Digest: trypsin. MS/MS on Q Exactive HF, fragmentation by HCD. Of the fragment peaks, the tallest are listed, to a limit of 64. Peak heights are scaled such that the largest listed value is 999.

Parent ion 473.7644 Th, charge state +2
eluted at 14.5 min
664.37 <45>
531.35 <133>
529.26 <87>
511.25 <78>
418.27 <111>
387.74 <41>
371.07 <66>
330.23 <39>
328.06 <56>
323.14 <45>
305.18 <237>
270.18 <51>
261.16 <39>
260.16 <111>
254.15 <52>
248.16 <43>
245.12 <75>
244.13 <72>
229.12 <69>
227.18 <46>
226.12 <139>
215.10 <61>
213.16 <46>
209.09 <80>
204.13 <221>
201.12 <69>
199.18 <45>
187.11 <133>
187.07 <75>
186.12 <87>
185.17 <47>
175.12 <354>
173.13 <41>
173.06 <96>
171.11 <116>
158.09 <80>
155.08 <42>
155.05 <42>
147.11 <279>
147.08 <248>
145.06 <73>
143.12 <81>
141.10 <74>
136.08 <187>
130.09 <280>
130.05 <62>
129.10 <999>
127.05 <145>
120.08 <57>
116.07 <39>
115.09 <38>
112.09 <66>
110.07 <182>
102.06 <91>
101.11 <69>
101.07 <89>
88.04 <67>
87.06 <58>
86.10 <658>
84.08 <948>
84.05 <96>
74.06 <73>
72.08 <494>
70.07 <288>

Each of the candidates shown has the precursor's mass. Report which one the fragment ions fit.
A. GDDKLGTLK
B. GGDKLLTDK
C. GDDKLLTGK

GDDKLLTGK (C). Totals of matched b and y ions: 7 for A, 1 for B and 9 for C.

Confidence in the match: confident
Fragment ions:
y1-H2O+ 129.10
K-NH3 immonium 84.08
L/I immonium 86.10
y1-NH3+ 130.09
y1+ 147.11
y3+ 305.18
y2+ 204.13
y5+ 531.35
y2-NH3+ 187.11
y4+ 418.27
b2+ 173.06
b5+ 529.26
y2-H2O+ 186.12
b5-H2O+ 511.25
T immonium 74.06
a2+ 145.06
y4-NH3++ 201.12
K immonium 101.11
D immonium 88.04
b2-H2O+ 155.05
y7++ 387.74
y6++ 330.23